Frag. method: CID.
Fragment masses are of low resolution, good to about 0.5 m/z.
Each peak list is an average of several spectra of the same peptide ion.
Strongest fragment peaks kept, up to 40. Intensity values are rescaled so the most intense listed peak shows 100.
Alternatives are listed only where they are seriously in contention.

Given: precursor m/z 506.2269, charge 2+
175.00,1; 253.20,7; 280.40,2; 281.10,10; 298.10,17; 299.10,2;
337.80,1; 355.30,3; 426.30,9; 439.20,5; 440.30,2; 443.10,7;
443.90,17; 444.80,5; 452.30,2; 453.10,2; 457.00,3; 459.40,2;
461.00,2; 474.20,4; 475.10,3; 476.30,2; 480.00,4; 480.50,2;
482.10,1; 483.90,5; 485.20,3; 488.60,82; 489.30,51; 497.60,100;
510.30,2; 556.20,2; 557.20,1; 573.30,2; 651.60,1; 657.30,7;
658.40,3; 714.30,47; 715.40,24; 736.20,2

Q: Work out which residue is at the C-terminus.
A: R, that is, arginine.

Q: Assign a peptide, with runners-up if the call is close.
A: C[+57.0215]HGFAYTR
Est. probability: 0.99

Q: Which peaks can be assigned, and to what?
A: 497.60 = parent-H2O^2, 714.30 = y6, 715.40 = y6 isotope, 298.10 = b2, 281.10 = b2-NH3, 426.30 = y7^2, 657.30 = y5, 439.20 = y3, 474.20 = a4, 658.40 = y5 isotope, 510.30 = y4, 440.30 = y3 isotope

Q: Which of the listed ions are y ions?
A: y3, y4, y5, y6 and y7.

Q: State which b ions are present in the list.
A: b2.

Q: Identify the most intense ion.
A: That's parent-H2O^2 at m/z 497.60, in other words the whole peptide after loss of water.

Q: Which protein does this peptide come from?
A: Pyruvate dehydrogenase E1 component subunit alpha, mitochondrial (pda1, Q10489), residues 137 to 144.